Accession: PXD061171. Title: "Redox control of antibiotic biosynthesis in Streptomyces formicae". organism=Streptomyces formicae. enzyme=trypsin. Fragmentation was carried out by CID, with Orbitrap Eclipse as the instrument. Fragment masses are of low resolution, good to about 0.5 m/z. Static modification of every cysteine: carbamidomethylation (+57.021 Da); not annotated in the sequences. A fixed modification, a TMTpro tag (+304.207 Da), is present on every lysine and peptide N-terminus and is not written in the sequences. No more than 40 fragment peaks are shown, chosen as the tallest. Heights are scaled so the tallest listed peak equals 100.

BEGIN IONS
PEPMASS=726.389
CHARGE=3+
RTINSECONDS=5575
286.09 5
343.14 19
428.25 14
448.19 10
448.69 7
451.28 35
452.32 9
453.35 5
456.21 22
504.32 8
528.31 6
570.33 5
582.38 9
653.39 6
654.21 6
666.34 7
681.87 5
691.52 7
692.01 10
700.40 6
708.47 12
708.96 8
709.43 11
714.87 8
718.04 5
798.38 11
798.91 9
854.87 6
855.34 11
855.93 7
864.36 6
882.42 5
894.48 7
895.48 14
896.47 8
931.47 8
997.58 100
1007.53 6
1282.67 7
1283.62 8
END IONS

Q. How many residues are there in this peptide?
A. It has 13 residues.

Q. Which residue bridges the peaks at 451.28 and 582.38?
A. Here the gap is 131.10, a match for methionine (M) with its residue mass of 131.04.

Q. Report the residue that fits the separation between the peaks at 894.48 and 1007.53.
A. Peak-to-peak difference 113.05; matches leucine or isoleucine (L/I), residue mass 113.08.

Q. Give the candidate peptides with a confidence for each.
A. LTDFIIDCPDTMK (99%)

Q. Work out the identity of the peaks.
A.
mz,ion
448.19,y5²⁺ or b5²⁺
451.28,y1
452.32,y1 13C
504.32,b6²⁺
528.31,y6²⁺
582.38,y2
666.34,y3-NH3
798.38,y4
854.87,b12-H2O²⁺
894.48,b5
895.48,y5
896.47,y5 13C
1007.53,b6
1282.67,b8
1283.62,y8

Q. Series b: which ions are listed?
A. b5, b6 and b8.

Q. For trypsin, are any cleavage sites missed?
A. No missed cleavages.

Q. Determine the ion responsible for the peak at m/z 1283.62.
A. m/z 1283.62, ion y8, the last 8 residues (IDCPDTMK), charge 1+.